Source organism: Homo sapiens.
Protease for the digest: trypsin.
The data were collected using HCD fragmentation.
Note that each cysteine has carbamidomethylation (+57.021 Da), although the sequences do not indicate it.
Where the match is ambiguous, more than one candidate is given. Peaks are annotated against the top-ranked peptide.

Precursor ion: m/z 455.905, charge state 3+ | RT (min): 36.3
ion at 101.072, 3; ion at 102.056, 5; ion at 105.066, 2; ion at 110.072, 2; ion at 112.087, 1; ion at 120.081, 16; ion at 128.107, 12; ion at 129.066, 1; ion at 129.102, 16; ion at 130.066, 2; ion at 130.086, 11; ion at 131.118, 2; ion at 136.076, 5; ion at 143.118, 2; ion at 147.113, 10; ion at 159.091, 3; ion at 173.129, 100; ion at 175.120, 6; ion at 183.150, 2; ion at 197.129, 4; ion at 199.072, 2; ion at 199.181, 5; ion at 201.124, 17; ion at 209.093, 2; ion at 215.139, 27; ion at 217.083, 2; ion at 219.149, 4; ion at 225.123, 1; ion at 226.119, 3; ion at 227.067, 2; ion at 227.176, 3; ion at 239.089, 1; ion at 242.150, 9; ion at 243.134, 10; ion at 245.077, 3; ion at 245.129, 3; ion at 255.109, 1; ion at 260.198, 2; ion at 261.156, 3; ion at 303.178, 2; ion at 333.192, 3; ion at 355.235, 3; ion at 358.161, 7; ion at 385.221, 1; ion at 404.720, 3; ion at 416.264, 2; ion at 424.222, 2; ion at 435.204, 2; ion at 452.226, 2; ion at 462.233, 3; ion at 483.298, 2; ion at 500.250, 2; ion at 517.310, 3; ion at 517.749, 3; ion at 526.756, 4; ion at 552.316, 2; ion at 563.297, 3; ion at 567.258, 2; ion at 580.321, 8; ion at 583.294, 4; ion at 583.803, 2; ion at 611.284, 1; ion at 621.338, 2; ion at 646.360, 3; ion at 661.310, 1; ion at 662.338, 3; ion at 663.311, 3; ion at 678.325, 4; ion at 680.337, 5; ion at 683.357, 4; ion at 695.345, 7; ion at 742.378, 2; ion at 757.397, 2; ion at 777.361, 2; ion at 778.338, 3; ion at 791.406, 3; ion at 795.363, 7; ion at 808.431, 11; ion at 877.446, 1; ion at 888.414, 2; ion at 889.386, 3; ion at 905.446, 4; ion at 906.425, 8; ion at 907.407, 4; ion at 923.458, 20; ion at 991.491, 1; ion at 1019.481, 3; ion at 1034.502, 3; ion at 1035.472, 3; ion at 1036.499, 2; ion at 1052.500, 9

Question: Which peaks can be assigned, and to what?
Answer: E immonium (102.056), R-NH3 immonium (112.087), y1-H2O (129.102), y1-NH3 (130.086), Y immonium (136.076), y1 (147.113), a2 (173.129), internal IL-CO (199.181), b2 (201.124), internal LE-CO (215.139), internal ED-CO (217.083), internal LE-H2O (225.123), internal ED-H2O (227.067), internal IL (227.176), internal LE (243.134), internal ED (245.077), y2 (261.156), internal LED (358.161), internal LDR (385.221), y6^2 (404.720), y3 (424.222), y7^2 (462.233), internal DLDR (500.250), y8-H2O^2 (517.749), y8^2 (526.756), y4-NH3 (563.297), y4 (580.321), y9^2 (583.294), y5-NH3 (678.325), precursor^2 (683.357), y5 (695.345), y6-NH3 (791.406), y6 (808.431), y7-H2O (905.446), y7-NH3 (906.425), y7 (923.458), y8-NH3 (1035.472), y8 (1052.500)

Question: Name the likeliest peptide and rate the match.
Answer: SILEDLDRYNK [confident, 99%]